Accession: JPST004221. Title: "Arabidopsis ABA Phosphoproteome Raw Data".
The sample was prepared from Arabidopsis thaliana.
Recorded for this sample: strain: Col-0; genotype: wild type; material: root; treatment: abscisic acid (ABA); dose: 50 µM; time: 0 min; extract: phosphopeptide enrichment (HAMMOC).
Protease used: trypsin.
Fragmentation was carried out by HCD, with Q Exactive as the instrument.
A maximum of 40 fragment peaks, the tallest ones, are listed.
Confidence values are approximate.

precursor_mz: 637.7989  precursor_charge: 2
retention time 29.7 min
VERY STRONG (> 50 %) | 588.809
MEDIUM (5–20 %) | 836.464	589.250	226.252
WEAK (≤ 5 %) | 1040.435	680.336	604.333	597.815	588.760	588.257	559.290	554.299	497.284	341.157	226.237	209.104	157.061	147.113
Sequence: S(ph)RDPLEPQPR
Confidence: 90%
Not ruled out: none found
Formula: C50H84N17O20P
Theoretical neutral mass: 1273.5816 Da
Error: +1.3 ppm
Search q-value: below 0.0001
Order not shown by the fragments: R2-D3, P4-E6, P7-R10
Interpreted peaks: 497.284 is y4; 836.464 is y7; 554.299 is y9²⁺; 341.157 is b3-H3PO4; 680.336 is b6-H3PO4; 588.809 is p-H3PO4²⁺